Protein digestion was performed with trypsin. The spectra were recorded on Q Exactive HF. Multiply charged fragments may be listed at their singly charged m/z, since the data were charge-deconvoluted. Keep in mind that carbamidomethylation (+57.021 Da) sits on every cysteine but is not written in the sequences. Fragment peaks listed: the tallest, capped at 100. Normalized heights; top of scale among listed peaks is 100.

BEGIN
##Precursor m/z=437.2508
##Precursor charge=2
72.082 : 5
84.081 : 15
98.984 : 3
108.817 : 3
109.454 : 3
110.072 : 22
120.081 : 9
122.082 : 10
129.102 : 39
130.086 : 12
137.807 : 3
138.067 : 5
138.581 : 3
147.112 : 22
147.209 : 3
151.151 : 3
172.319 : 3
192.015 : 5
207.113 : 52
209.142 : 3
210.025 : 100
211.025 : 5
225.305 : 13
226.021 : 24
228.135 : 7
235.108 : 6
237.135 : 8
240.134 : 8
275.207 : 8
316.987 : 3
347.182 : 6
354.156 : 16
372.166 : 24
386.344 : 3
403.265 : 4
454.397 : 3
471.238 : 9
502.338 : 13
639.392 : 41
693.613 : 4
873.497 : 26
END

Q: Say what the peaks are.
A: 147.112 (y1+), 275.207 (y2+), 403.265 (y3+), 502.338 (y4+), 639.392 (y5+), 235.108 (b2+), 372.166 (b3+), 471.238 (b4+), 129.102 (y1-H2O+), 130.086 (y1-NH3+), 354.156 (b3-H2O+), 207.113 (a2+), 873.497 (precursor+), 228.135 (int. VQ), 237.135 (int. HV), 72.082 (imm. V), 84.081 (imm. K-NH3), 110.072 (imm. H), 120.081 (imm. F)

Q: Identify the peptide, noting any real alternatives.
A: SFHVQKK (99%)

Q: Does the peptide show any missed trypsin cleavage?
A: 1 left uncut: after K6.

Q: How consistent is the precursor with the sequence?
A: Error +0.2 ppm vs. calculated m/z 437.2507.

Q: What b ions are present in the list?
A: b2, b3 and b4.

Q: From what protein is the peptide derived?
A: Large ribosomal subunit protein eL37A (RPL37A, P49166, Saccharomyces cerevisiae), residues 26 to 32; it is shared, with other genes numbering 1.